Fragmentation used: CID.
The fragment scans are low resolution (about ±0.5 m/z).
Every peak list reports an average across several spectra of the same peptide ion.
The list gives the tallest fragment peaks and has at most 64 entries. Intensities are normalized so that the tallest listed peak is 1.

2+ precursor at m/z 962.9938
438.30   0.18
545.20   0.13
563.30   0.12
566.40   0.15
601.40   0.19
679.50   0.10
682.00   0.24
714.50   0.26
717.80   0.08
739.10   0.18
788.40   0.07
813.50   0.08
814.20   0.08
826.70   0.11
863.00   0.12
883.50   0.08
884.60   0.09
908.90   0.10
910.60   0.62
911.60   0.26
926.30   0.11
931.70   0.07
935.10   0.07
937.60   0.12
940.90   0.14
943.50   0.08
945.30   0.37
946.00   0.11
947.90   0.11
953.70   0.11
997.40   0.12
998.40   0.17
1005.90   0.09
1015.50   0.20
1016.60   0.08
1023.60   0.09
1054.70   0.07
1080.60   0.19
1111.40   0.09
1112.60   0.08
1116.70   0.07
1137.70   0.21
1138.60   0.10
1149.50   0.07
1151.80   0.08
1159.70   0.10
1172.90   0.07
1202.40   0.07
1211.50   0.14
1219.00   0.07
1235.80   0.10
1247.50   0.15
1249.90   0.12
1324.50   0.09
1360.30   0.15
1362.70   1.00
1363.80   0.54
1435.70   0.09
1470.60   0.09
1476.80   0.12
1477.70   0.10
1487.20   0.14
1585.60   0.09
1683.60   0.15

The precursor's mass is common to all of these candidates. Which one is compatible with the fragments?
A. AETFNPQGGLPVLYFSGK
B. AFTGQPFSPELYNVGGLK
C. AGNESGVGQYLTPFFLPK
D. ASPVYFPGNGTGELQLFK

Answer: A
In terms of matched b and y ions, the counts are 19 for A, 2 for B, 1 for C and 2 for D.

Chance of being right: 0.99
Matched peaks:
y13	1362.70
y8	910.60
y13 M+1	1363.80
y8 M+1	911.60
y6	714.50
y13^2	682.00
y11	1137.70
b10	1015.50
y10	1080.60
y5	601.40
y14^2	739.10
y4	438.30
b5-H2O	545.20
y14	1476.80
y16^2	863.00
b5	563.30
y14 M+1	1477.70
y11 M+1	1138.60
y9	1023.60
b10 M+1	1016.60
y7	813.50
b7	788.40